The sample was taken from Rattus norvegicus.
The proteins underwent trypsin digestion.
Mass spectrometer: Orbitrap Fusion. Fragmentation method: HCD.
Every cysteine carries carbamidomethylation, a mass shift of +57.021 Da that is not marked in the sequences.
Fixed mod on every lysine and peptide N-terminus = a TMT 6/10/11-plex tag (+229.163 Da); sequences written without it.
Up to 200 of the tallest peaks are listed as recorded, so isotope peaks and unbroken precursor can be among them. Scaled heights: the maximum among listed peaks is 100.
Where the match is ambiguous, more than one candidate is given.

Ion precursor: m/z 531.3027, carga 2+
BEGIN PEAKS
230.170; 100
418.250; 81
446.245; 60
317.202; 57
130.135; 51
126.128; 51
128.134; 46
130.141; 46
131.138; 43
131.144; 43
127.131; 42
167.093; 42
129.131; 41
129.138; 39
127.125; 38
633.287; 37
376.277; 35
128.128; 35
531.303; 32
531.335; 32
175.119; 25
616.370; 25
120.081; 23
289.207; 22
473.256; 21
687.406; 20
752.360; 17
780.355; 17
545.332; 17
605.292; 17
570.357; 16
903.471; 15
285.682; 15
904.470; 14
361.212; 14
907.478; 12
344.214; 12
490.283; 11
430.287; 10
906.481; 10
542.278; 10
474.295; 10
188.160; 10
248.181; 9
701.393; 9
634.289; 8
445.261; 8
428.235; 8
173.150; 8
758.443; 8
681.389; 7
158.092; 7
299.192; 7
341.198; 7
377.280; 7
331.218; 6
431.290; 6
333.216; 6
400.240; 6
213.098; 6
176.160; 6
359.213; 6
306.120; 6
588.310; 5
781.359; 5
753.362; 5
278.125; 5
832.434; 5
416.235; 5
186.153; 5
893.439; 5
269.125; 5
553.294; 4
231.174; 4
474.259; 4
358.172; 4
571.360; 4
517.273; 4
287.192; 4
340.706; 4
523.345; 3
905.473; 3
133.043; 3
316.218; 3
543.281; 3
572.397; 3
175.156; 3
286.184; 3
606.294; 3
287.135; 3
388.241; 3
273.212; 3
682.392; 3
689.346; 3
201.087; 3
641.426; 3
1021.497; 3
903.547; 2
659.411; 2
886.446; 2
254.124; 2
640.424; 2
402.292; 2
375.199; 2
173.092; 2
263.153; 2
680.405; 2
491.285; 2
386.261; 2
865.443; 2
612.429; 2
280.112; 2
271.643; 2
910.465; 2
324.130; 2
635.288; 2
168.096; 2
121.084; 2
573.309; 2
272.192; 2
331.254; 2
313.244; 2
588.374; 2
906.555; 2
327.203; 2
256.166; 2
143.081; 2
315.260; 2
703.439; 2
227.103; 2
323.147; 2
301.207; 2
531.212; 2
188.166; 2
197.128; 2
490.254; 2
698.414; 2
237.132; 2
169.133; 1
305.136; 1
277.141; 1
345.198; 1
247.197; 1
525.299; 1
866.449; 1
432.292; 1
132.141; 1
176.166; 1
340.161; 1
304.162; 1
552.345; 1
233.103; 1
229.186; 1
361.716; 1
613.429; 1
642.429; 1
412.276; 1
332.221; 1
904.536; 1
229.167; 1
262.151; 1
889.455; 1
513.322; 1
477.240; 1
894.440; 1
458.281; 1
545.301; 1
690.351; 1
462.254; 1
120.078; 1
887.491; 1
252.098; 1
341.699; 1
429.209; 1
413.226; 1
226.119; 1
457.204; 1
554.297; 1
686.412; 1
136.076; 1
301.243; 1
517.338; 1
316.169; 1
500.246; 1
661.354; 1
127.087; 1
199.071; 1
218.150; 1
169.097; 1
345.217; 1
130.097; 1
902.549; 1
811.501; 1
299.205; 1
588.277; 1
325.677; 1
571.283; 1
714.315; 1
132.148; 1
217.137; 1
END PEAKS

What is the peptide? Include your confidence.
#1 MLAAAAER [very strong, 99%]

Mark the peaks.
126.13 (tag reporter); 127.13 (tag reporter); 127.13 (tag reporter); 128.13 (tag reporter); 128.13 (tag reporter); 129.13 (tag reporter); 129.14 (tag reporter); 130.14 (tag reporter); 130.14 (tag reporter); 131.14 (tag reporter); 131.14 (tag reporter); 132.14 (tag reporter isotope); 132.15 (tag reporter isotope); 158.09 (y(1)-NH3); 175.12 (y(1)); 230.17 (tag ion); 231.17 (tag ion isotope); 287.14 (y(2)-NH3); 304.16 (y(2)); 333.22 (a(1)); 358.17 (y(3)-NH3); 361.21 (b(1)); 375.20 (y(3)); 429.21 (y(4)-NH3); 474.30 (b(2)); 500.25 (y(5)-NH3); 517.27 (y(5)); 517.34 (a(3)); 531.30 (parent²⁺); 545.33 (b(3)); 571.28 (y(6)-NH3); 588.31 (y(6)); 588.37 (a(4)); 616.37 (b(4)); 659.41 (a(5)); 687.41 (b(5)); 701.39 (y(7)); 758.44 (b(6)); 887.49 (b(7))

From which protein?
E3 ubiquitin-protein ligase AMFR (Amfr, A0A0G2K437), residues 755 to 762.

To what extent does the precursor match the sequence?
The computed m/z is 531.3024; the error is therefore +0.6 ppm.

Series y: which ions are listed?
y1, y2, y3, y5, y6 and y7.